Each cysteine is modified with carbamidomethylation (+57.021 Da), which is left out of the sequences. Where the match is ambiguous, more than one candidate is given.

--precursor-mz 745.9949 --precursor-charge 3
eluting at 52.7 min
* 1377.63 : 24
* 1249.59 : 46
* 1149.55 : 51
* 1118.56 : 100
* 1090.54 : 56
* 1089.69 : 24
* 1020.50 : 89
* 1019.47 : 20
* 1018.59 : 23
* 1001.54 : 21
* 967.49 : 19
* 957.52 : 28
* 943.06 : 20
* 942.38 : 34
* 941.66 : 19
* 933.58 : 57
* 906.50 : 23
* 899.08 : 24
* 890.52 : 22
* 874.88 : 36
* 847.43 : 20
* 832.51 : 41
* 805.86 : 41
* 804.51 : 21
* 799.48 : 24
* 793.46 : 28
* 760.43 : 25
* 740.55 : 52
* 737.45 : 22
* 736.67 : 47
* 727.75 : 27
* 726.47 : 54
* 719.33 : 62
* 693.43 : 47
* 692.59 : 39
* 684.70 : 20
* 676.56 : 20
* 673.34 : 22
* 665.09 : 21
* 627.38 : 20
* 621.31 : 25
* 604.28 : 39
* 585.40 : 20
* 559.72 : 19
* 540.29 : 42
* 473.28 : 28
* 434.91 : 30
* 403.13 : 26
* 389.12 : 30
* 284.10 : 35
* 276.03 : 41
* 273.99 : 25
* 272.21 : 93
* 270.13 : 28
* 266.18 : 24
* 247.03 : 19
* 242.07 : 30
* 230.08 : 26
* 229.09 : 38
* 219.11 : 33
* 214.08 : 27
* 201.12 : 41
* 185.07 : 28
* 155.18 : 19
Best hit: CDLVNYSYGEATHWPNSGR(+10)
Certainty: 0.99
Alternative assignments: n/a
Precursor mass error: -2.2 ppm
Share of listed intensity explained: 16%
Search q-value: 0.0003
From protein: Tripeptidyl-peptidase 2 (TPP2, P29144)
Taxon: Homo sapiens
Precursor neutral mass: 2234.963 Da
Stretches of unproven order: C1-D2, N5-Y6, S7-H13, P15-S17
Annotation: y1 = 185.07, y2 = 242.07, y5 = 540.29, y6 = 726.47, y13^2 = 736.67, y15^2 = 874.88, b2 = 276.03, b3 = 389.12, y12^2 or y18^3 = 692.59

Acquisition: The analysed material came from Homo sapiens. The study maps the human mitochondrial TOM complex interactome and identifies TRABD as a new interactor. In this dataset, HEK293 cells were treated with TRABD siRNA or non-targeting siRNA, SILAC labelled, and lysates were mixed to measure the effect of TRABD knockdown on the cellular proteome, in four biological replicates with a label switch. The enzyme used for digestion was trypsin. Spectra were recorded on Orbitrap Ascend using HCD fragmentation. Expect fragment mass errors of up to 0.5 m/z.